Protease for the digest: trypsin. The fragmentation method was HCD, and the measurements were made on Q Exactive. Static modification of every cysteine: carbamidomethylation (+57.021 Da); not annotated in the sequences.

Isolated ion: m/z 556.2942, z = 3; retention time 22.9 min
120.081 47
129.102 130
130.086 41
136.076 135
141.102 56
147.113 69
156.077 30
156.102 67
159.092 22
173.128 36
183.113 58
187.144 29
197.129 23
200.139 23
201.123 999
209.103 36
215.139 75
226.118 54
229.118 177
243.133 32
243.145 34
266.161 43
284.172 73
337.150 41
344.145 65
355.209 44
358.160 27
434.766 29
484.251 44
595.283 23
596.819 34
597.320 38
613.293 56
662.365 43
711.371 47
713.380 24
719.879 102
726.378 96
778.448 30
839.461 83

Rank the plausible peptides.
DIDLENKLLEEAHK [0.99]

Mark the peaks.
y1-H2O+: 129.102
y1-NH3+: 130.086
y1+: 147.113
a2+: 201.123
int. AH: 209.103
int. LE-CO: 215.139
b2+: 229.118
int. LE: 243.133
int. NK: 243.145
y2-H2O+: 266.161
y2+: 284.172
b3+: 344.145
y3+: 355.209
int. DLE: 358.160
y4+: 484.251
y5-H2O+: 595.283
y10-H2O++: 596.819
y10-H2O++ isotope: 597.320
y5+: 613.293
y11++: 662.365
y12-NH3++: 711.371
y12++: 719.879
y6+: 726.378
y7+: 839.461

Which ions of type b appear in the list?
b2 and b3.

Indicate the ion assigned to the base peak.
The peak at m/z 201.123 belongs to a2+, i.e. the first 2 residues (DI), charge 1+, minus CO.

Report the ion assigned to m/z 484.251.
The signal at m/z 484.251 is annotated y4+: the last 4 residues (EAHK), charge 1+.

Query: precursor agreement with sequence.
Compared with the calculated m/z (556.2931), the error amounts to +2.0 ppm.